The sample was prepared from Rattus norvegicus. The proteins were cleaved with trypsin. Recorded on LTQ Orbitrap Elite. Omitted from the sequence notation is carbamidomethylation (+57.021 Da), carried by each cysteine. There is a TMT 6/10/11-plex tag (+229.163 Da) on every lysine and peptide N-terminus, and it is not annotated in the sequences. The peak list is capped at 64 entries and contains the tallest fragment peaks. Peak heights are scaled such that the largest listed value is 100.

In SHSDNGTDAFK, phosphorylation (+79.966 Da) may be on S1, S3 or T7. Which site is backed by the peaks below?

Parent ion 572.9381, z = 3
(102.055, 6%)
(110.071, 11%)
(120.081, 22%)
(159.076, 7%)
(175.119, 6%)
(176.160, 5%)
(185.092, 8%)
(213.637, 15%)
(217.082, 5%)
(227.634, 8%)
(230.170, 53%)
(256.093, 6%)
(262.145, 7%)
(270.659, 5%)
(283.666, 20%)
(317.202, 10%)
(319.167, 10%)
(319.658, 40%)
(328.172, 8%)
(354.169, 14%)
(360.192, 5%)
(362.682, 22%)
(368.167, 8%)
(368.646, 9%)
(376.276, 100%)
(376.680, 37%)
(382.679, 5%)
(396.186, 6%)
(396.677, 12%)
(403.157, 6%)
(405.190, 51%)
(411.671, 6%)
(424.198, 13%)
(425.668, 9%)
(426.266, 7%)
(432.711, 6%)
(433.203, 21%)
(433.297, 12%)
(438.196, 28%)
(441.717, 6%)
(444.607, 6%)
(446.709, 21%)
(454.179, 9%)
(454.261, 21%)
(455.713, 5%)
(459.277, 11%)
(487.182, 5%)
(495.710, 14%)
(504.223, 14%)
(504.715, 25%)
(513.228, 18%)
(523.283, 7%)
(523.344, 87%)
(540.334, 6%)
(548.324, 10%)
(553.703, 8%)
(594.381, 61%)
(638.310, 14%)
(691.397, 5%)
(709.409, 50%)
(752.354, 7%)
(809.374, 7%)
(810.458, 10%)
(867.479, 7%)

The position is S3, as in SHS[+79.9663]DNGTDAFK. Placement on S3 fits b2²⁺ at 227.634, b1 at 317.202 and b2 at 454.261; placement on S1 does not. A modification at S3 accounts for b4²⁺ at 368.646, b6²⁺ at 454.179 and y5 at 810.458, whereas one at T7 does not.

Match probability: 99%
Annotated peaks: imm(H) 110.071; imm(F) 120.081; internal GT 159.076; internal TD 217.082; b2²⁺ 227.634; tag ion 230.170; b3-H3PO4²⁺ 262.145; b1 317.202; b4-H3PO4²⁺ 319.658; b4²⁺ 368.646; y1 376.276; b5-H3PO4²⁺ 376.680; b6-H3PO4²⁺ 405.190; b5²⁺ 425.668; a2 426.266; b6²⁺ 454.179; b2 454.261; b7-H3PO4²⁺ 455.713; b8-H3PO4²⁺ 513.228; b3-H3PO4 523.283; y2 523.344; b8-NH3²⁺ 553.703; y3 594.381; b4-H3PO4 638.310; y4-H2O 691.397; y4 709.409; b5-H3PO4 752.354; b6-H3PO4 809.374; y5 810.458; y6 867.479